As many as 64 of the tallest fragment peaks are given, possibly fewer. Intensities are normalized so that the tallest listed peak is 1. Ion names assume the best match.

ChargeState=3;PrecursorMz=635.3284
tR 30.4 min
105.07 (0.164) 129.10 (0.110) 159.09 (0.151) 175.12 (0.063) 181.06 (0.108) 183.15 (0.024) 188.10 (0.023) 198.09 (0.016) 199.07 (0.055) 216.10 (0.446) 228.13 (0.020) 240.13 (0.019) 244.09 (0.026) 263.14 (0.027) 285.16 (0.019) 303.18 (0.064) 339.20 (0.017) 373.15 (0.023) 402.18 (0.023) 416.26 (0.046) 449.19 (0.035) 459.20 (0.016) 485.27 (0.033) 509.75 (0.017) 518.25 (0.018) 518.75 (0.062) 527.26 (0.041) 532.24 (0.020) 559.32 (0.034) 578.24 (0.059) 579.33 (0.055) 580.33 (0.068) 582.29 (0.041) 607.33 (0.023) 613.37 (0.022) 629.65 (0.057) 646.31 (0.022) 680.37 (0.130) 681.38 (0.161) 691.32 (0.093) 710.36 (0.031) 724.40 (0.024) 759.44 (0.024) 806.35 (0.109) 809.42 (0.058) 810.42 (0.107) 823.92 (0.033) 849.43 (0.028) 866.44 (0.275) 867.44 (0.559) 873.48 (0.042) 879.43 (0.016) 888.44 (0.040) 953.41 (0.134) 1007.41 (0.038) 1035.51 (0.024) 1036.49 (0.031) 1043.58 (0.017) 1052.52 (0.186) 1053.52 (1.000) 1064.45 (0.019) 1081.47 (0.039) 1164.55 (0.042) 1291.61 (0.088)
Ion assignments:
m/z 175.12: y1
m/z 449.19: y3
m/z 578.24: y4
m/z 691.32: y5
m/z 806.35: y6
m/z 953.41: y7
m/z 1081.47: y8
m/z 1291.61: y10
m/z 646.31: y10²⁺
m/z 710.36: y11²⁺
m/z 823.92: y13²⁺
m/z 888.44: y14²⁺
m/z 485.27: b4
m/z 613.37: b5
m/z 607.33: b10²⁺
m/z 1064.45: y8-NH3
m/z 532.24: y8-H2O²⁺
m/z 879.43: y14-H2O²⁺
m/z 240.13: b2-H2O
m/z 629.65: prec-NH3³⁺
Putative peptide: KENIKPLQFDLENC[Carbamidomethyl]R
Assignment confidence: secure
Not ruled out: -
Calculated monoisotopic mass: 1902.9622 Da | Matched intensity: 18% | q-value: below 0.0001 | Neutral mass: 1902.963 Da | Order not fixed by the main ion series: N3-I4, P6-L7, N13-C14
Looks chimeric with: SQWGETYIQR [z=2] - b2 216.10, y2 303.18, b3 402.18, y3 416.26, b4 459.20, y4 579.33, y5 680.37, y6 809.42, y7 866.44, y8 1052.52

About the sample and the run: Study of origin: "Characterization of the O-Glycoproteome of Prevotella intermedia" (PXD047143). Sample organism: Prevotella intermedia ATCC 25611 = DSM 20706. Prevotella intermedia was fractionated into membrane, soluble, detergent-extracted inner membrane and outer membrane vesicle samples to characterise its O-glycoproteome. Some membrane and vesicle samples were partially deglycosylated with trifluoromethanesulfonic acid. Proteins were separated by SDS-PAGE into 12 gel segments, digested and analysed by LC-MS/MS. Sample details: strain: ATCC 25611. The digesting enzyme was trypsin. Note that the instrument was Orbitrap Fusion Lumos.